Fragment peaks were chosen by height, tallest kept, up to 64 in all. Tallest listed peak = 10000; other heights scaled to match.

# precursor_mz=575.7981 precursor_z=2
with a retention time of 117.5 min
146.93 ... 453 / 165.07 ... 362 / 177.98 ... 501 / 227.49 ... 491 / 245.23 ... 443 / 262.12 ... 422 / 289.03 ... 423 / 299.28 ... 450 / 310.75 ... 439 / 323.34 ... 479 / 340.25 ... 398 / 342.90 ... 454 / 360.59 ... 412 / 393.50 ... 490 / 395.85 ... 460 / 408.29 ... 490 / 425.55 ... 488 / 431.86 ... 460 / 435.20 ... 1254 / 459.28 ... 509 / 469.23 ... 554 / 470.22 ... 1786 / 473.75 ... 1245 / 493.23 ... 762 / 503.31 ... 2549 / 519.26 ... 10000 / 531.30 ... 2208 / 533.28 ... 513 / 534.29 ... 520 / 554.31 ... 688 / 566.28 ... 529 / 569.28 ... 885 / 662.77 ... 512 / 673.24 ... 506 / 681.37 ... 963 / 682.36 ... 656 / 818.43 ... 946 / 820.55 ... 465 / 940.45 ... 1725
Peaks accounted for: y2 (262.12) | y4 (470.22) | y5 (569.28) | y6 (682.36) | y8 (940.45) | y9^2+ (519.26) | b4 (469.23) | b6 (681.37) | b7 (818.43) | b9^2+ (473.75)
Possible identities: {"LPEELVHAGW": 0.99}
Modifications: none | Calculated monoisotopic mass: 1149.5819 Da | Explained intensity: 51% | Cleavages seen: 8 of 9 | Protein match: mRNA (2'-O-methyladenosine-N(6)-)-methyltransferase (PCIF1, Q9H4Z3) | Organism: Homo sapiens | Residues whose order the peaks leave open: none

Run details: Sample from Homo sapiens. The sample: material: peripheral blood mononuclear cells; clinical group: acute myeloid leukemia; extract: HLA-bound peptides (immunoprecipitation). The peptides were analyzed without enzymatic digestion. Precursors were fragmented using CID.